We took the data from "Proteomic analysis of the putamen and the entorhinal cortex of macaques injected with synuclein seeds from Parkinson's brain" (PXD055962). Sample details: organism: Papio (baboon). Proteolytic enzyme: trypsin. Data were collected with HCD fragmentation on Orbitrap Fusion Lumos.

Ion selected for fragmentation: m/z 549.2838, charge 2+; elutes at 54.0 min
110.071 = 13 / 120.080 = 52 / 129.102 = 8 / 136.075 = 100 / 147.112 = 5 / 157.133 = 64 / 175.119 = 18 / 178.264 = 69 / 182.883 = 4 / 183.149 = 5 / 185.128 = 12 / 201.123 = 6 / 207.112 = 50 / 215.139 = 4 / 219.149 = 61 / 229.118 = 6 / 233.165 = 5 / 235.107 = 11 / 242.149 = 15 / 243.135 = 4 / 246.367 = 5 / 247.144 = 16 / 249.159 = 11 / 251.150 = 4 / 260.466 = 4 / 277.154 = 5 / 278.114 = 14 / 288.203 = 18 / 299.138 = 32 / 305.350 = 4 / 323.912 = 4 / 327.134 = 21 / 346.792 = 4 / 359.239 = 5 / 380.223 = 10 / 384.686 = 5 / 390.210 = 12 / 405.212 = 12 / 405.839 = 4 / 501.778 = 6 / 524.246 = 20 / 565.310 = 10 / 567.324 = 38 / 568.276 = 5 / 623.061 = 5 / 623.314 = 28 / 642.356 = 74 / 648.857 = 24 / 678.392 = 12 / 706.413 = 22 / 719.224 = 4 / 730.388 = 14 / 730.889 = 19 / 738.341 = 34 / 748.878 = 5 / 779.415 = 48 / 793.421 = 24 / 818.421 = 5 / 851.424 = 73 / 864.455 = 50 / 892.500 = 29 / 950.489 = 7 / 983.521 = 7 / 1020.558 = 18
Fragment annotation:
175.119 → y1
524.246 → y4
623.314 → y5
738.341 → y6
851.424 → y7
950.489 → y8
247.144 → b2
219.149 → a2
120.080 → Imm-F
136.075 → Imm-Y
Peptide candidates: {"FVIDVGYER": "99%"}
Calculated monoisotopic mass: 1096.5553 Da
Share of listed intensity explained: 32%
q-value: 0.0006
Observed mass: 1096.553 Da
Residues whose order the peaks leave open: G6-E8
Likely interfering peptide: ALYYLQIHPQELR (3+), giving b2 185.128, y2 288.203, y5 642.356, y6 779.415, y7 892.500, y8 1020.558